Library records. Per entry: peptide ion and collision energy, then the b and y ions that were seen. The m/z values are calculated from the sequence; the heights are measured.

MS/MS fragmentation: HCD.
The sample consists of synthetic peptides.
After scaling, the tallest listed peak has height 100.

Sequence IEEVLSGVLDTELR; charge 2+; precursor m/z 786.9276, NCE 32
[
175.119[7] y1+
243.134[55] b2+
288.203[11] y2+
372.177[60] b3+
417.246[2] y3+
471.245[21] b4+
518.293[26] y4+
584.329[3] b5+
633.320[15] y5+
671.361[1] b6+
728.383[2] b7+
746.404[29] y6+
827.451[2] b8+
845.473[12] y7+
902.494[50] y8+
989.526[100] y9+
1102.610[65] y10+
1201.679[17] y11+
1330.721[16] y12+
1459.764[2] y13+
]

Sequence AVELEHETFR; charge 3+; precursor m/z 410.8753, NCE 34
[
171.113[24] b2+
175.119[31] y1+
322.187[14] y2+
345.172[100] y5++
409.693[11] y6++
423.235[57] y3+
466.235[13] y7++
530.757[10] y8++
552.278[94] y4+
689.337[68] y5+
818.379[44] y6+
931.463[9] y7+
1060.506[2] y8+
]

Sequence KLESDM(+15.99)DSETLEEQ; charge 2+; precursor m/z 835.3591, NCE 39
[
147.076[100] y1+
242.186[5] b2+
276.119[8] y2+
371.229[13] b3+
405.162[1] y3+
418.179[1] b7++
458.261[5] b4+
461.695[3] b8++
573.288[15] b5+
576.740[3] b10++
720.323[4] b6+
835.350[12] b7+
922.382[5] b8+
1051.425[8] b9+
1152.473[7] b10+
1265.557[1] b11+
]

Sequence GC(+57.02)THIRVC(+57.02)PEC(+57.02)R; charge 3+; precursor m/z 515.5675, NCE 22
[
175.119[2] y1+
218.059[17] b2+
281.126[2] y4++
319.107[4] b3+
335.150[14] y2+
361.141[2] y5++
363.179[10] b6++
412.713[7] b7++
456.166[10] b4+
488.726[27] y7++
492.729[24] b8++
541.255[4] b9++
545.268[30] y8++
561.245[18] y4+
569.250[7] b5+
605.776[24] b10++
613.798[46] y9++
664.322[100] y10++
721.276[3] y5+
820.344[3] y6+
]

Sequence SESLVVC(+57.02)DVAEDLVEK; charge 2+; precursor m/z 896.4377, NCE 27
[
147.113[4] y1+
217.082[13] b2+
276.155[7] y2+
304.114[25] b3+
375.224[7] y3+
417.198[29] b4+
516.266[31] b5+
589.274[2] y10++
603.335[8] y5+
615.335[8] b6+
638.808[3] y11++
688.342[2] y12++
732.377[10] y6+
744.884[2] y13++
775.365[2] b7+
788.400[1] y14++
803.415[20] y7+
890.392[3] b8+
989.461[2] b9+
1017.510[21] y9+
1060.498[1] b10+
1177.541[70] y10+
1276.609[100] y11+
1375.677[32] y12+
1488.761[3] y13+
1575.793[3] y14+
]

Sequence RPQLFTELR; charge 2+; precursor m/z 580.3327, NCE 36
[
175.119[54] y1+
254.161[5] b2+
288.203[100] y2+
382.220[5] b3+
495.304[7] b4+
502.282[7] y8++
518.293[5] y4+
642.372[7] b5+
665.362[7] y5+
743.420[7] b6+
778.446[10] y6+
872.462[54] b7+
906.504[7] y7+
985.547[7] b8+
1003.557[29] y8+
]

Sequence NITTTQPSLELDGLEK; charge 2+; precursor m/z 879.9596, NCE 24
[
147.113[2] y1+
228.134[22] b2+
276.155[2] y2+
329.182[10] b3+
430.230[3] b4+
446.261[6] y4+
531.277[2] b5+
550.795[2] y10++
561.288[3] y5+
659.336[9] b6+
665.348[1] y12++
674.372[3] y6+
766.396[6] y14++
803.415[4] y7+
822.938[1] y15++
916.499[2] y8+
1003.531[3] y9+
1100.583[100] y10+
1228.642[12] y11+
1329.690[14] y12+
1430.737[13] y13+
1531.785[14] y14+
]

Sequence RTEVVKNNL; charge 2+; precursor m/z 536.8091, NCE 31
[
246.145[17] y2+
258.156[4] b2+
360.188[7] y3+
387.199[22] b3+
414.240[32] b7++
471.262[51] b8++
486.267[39] b4+
488.283[17] y4+
585.336[100] b5+
713.430[77] b6+
827.473[24] b7+
]

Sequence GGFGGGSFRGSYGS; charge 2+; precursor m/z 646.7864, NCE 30
[
106.050[10] y1+
115.050[3] b2+
262.119[22] b3+
319.140[18] b4+
376.162[5] b5+
413.167[2] y4+
433.183[2] b6+
470.188[3] y5+
487.720[2] y10++
516.231[7] y11++
589.765[10] y12++
594.265[3] b13++
626.289[10] y6+
773.358[18] y7+
823.385[8] b9+
860.390[19] y8+
880.406[5] b10+
917.411[34] y9+
967.438[21] b11+
974.433[60] y10+
1031.454[100] y11+
1178.522[2] y12+
1187.523[2] b13+
]

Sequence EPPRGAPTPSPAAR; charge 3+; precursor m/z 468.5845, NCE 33
[
175.119[11] y1+
207.627[20] y4++
246.156[3] y2+
299.669[18] y6++
317.193[7] y3+
353.188[4] b7++
414.246[80] y4+
434.238[4] y9++
501.278[33] y5+
589.325[12] y12++
598.331[100] y6+
608.315[6] b6+
637.852[1] y13++
699.378[5] y7+
796.431[5] y8+
806.416[7] b8+
]

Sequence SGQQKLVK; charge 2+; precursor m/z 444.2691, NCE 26
[
145.061[20] b2+
147.113[100] y1+
246.181[35] y2+
273.119[15] b3+
321.682[5] b6++
359.265[17] y3+
372.242[19] y6++
400.753[67] y7++
401.178[17] b4+
487.360[20] y4+
529.273[17] b5+
615.419[45] y5+
642.357[65] b6+
741.425[86] b7+
743.477[17] y6+
800.499[7] y7+
]

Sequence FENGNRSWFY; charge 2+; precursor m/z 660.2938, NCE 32
[
182.081[45] y1+
277.118[37] b2+
329.150[42] y2+
391.161[3] b3+
496.223[2] b8++
718.327[12] b6+
758.362[6] y5+
805.359[23] b7+
872.405[10] y6+
929.426[33] y7+
991.438[59] b8+
1043.469[100] y8+
1138.506[15] b9+
1172.512[14] y9+
]

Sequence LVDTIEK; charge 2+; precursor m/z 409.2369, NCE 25
[
147.113[3] y1+
213.160[18] b2+
276.155[9] y2+
328.187[2] b3+
389.239[3] y3+
490.287[9] y4+
605.314[100] y5+
704.383[35] y6+
]

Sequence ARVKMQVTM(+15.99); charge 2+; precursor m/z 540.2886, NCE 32
[
166.053[88] y1+
228.146[6] b2+
267.101[100] y2+
327.214[5] b3+
357.708[6] b6++
366.169[9] y3+
407.242[22] b7++
455.309[17] b4+
457.766[23] b8++
494.228[3] y4+
504.770[1] y8++
586.349[17] b5+
625.268[2] y5+
714.408[46] b6+
753.363[1] y6+
813.476[60] b7+
852.432[2] y7+
914.524[24] b8+
]